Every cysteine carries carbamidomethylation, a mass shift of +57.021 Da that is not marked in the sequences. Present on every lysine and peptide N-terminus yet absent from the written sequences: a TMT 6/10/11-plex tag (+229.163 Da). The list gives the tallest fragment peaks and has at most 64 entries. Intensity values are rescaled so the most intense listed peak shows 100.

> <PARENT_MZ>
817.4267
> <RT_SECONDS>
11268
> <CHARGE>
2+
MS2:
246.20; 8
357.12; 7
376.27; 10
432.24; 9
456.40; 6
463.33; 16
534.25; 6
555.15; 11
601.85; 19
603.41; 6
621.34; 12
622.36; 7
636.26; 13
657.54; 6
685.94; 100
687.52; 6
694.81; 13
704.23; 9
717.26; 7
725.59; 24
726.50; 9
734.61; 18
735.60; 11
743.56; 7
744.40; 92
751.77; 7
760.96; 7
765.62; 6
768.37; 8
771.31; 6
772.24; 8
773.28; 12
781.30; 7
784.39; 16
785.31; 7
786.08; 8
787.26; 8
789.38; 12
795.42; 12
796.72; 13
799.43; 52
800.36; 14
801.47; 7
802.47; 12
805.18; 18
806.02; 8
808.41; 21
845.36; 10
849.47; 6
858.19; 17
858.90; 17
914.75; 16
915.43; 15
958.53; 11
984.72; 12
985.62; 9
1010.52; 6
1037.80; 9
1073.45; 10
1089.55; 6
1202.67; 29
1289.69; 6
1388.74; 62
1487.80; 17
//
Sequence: ILDDSDSNISVVQ
Match probability: 99%
PTMs: only the fixed ones; Formula: C66[13C]4H117N16[15N]O27; Calculated mass: 1632.8409 Da; Bonds covered: 7 of 12; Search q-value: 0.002
Annotated peaks:
| m/z | ion |
|---|---|
| 246.20 | y_2 |
| 432.24 | y_4 |
| 456.40 | b_2 |
| 773.28 | b_5 |
| 808.41 | precursor-H2O++ |
| 1089.55 | b_8 |
| 1202.67 | b_9 |
| 1289.69 | b_10 |
| 1388.74 | b_11 |
| 1487.80 | b_12 |

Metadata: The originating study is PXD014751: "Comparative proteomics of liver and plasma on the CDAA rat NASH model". Species sampled: Rattus norvegicus. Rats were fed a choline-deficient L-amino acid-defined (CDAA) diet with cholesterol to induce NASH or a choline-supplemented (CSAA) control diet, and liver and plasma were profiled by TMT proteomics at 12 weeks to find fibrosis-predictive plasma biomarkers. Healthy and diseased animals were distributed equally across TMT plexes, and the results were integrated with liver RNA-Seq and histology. Sample details: strain: Han Wistar (RjHan:WI); time: 12 weeks on diet; diet: CDAA and CSAA animals mixed in one TMT plex. Enzymatic digestion was performed using trypsin. The peptide ions were fragmented by CID; the mass spectrometer was Orbitrap Fusion Lumos. Fragments were measured at unit resolution, so match them within 0.5 m/z.